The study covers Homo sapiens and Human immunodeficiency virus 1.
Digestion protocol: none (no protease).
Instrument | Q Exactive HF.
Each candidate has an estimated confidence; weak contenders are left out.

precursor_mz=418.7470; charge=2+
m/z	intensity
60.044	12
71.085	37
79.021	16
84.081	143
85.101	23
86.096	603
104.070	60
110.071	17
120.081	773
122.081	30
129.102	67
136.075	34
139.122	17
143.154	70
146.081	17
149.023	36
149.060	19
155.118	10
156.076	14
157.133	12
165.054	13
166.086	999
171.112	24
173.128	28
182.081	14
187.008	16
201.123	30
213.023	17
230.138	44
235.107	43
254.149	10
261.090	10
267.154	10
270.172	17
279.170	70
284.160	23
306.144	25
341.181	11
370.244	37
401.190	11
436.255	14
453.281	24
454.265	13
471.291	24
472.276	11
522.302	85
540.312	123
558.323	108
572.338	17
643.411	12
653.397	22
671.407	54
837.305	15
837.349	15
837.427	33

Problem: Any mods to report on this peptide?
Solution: None to report.

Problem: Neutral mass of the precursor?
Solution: Using (m/z − 1.00728) × 2, the mass is 835.479 Da.

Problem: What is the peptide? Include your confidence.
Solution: KAAVTSLF
Confidence: 0.95
Competing matches: none close

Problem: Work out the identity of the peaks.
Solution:
immonium S 60.04
immonium K-NH3 84.08
immonium L/I 86.10
immonium F 120.08
y1 166.09
int AV 171.11
int VT-CO 173.13
int VT 201.12
b3-NH3 254.15
y2 279.17
b4 370.24
b5-H2O 453.28
b5-NH3 454.27
b5 471.29
b6-H2O 540.31
b6 558.32
a7 643.41
b7-H2O 653.40
b7 671.41

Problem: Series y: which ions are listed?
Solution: y1 and y2.